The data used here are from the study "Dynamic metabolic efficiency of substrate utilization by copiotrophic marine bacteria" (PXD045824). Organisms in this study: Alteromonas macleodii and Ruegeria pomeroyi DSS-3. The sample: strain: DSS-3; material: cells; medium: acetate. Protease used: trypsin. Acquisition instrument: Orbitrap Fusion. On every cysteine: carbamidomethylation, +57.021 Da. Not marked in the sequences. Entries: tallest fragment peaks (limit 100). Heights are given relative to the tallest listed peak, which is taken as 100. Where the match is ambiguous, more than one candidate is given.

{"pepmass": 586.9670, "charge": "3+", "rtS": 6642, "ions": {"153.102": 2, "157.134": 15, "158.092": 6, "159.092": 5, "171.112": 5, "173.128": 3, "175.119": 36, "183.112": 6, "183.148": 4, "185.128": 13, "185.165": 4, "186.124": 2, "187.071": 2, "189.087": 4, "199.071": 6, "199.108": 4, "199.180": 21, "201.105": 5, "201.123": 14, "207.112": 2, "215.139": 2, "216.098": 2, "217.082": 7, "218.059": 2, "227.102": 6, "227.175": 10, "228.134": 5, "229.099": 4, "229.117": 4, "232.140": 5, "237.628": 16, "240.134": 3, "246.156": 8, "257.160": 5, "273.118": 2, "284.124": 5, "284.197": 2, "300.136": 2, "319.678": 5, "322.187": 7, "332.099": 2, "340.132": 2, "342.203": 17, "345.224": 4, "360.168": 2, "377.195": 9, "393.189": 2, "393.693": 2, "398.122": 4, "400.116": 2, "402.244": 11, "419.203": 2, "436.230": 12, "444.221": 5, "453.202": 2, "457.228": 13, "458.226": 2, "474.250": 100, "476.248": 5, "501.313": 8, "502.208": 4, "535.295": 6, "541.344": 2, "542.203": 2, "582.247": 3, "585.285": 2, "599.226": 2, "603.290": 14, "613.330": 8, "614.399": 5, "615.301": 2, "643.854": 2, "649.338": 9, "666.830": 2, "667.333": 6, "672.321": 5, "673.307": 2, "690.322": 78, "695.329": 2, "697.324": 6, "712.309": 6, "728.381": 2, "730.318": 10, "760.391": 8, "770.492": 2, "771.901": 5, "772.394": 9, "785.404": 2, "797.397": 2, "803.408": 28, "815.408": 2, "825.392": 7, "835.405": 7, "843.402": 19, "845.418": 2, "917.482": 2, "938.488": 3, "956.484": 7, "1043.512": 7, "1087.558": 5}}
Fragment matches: {"y1-NH3+": 158.092, "int(IG)": 171.112, "int(LS-CO)": 173.128, "y1+": 175.119, "int(LS-H2O)": 183.112, "int(SE-CO)": 189.087, "int(SE-H2O)": 199.071, "int(EP-CO)": 199.108, "a2+": 199.180, "int(PM-CO)": 201.105, "int(LS)": 201.123, "int(SE)": 217.082, "int(GC)": 218.059, "int(EP)": 227.102, "b2+": 227.175, "int(GGL)": 228.134, "int(PM)": 229.099, "y4-NH3++": 229.117, "y4++": 237.628, "y2+": 246.156, "int(GLL)": 284.197, "int(PMA)": 300.136, "int(GCGG)": 332.099, "b3+": 342.203, "y3-NH3+": 360.168, "y3+": 377.195, "y7-NH3++": 393.693, "y4-NH3+": 457.228, "y4+": 474.250, "y5-H2O+": 585.285, "y5+": 603.290, "y6-H2O+": 672.321, "y6+": 690.322, "y7-H2O+": 785.404, "y7+": 803.408, "a9+": 815.408, "b9-H2O+": 825.392, "b9+": 843.402, "b10+": 956.484, "y11+": 1087.558}
Proposed sequence: LLDIGCGGGLLSEPMAR
Match probability: 99%
Other contenders: none
Mods: only the fixed ones | Protein: Ubiquinone biosynthesis O-methyltransferase (ubiG, Q5LWM6) | Protein positions: 67-83 | Species: Ruegeria pomeroyi | Stretches of unproven order: I4-C6